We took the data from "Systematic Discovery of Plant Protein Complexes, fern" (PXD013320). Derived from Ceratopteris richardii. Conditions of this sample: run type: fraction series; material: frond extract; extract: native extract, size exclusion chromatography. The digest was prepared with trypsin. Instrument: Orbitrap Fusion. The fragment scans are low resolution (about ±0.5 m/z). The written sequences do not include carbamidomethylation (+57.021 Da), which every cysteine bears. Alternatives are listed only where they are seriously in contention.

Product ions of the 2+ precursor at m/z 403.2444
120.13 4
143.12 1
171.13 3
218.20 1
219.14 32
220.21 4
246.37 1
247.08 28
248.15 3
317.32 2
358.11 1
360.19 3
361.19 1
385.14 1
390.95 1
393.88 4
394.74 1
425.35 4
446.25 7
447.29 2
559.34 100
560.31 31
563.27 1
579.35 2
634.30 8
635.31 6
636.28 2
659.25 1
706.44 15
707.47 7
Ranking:
* VFLEVAK (0.99)
PTMs: none | Elemental formula: C39H64N8O10 | Intensity explained: 82% | Bonds covered: 3 of 6 | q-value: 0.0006 | From protein: Bet v I/Major latex protein domain-containing protein (KP509_01G126000, A0A8T2VKQ7) | Protein positions: 99-105 | Organism: Ceratopteris richardii | Precursor neutral mass: 804.474 Da | Residues whose order the peaks leave open: E4-K7
Identified fragments:
120.13,immonium F
219.14,a2
247.08,b2
360.19,b3
446.25,y4
447.29,y4 isotope
559.34,y5
560.31,y5 isotope
706.44,y6
707.47,y6 isotope